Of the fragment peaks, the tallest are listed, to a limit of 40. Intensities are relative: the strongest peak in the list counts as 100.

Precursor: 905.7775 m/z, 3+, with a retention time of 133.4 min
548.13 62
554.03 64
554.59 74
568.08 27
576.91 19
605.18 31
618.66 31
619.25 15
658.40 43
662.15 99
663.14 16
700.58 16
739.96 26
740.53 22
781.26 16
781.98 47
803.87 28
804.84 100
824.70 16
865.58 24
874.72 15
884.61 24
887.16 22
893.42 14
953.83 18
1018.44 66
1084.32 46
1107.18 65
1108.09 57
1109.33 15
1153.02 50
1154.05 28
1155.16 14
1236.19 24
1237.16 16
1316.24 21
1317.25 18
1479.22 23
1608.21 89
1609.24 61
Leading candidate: [TMTpro]-FDDNGGGSVYYEPNSFGGPK[TMTpro] (confidence 90%)
PTMs: a TMTpro tag on the N-terminus and a TMTpro tag on K20 | Calculated monoisotopic mass: 2714.3110 Da | Precursor error: -0.1 ppm | Matched intensity: 62% | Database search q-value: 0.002 | Measured neutral mass: 2714.311 Da | Order taken from the database: F1-G7, S8-V9, P13-S15, P19-K20
Fragment matches:
- y(2), 548.13
- y(8)++, 554.03
- y(3), 605.18
- y(9)++, 618.66
- b(10)++, 658.40
- y(4), 662.15
- y(4) isotope, 663.14
- y(10)++, 700.58
- b(11)++, 739.96
- y(11)++, 781.98
- b(12)++, 804.84
- y(13)++, 874.72
- b(15)++, 953.83
- b(16)-H2O++, 1018.44
- b(18)++, 1084.32
- y(8), 1107.18
- y(8) isotope, 1108.09
- y(9), 1236.19
- y(9) isotope, 1237.16
- b(10), 1316.24
- b(10) isotope, 1317.25
- b(11), 1479.22

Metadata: Derived from Bacillus phage SPO1. Infected lysate plus ligand (200 µM) heated 48–58 °C; soluble fraction reduced, alkylated, precipitated, trypsin/LysC digested, TMTpro 16-plex labelled, pooled, high-pH fractionated (6); Orbitrap Eclipse with FAIMS, 180-min nanoLC, SPS-MS3 quantification. Conditions of this sample: material: phage-infected cell lysate; extract: soluble protein after heat treatment (PISA); multiplexed conditions: buffer control, 3′3′-cGAMP 200 µM, 3′3′-cGG 200 µM; heat gradient 48–58 °C. The digest was prepared with trypsin. The spectra come from Orbitrap Eclipse, and fragmentation was by CID. The fragment scans are low resolution (about ±0.5 m/z).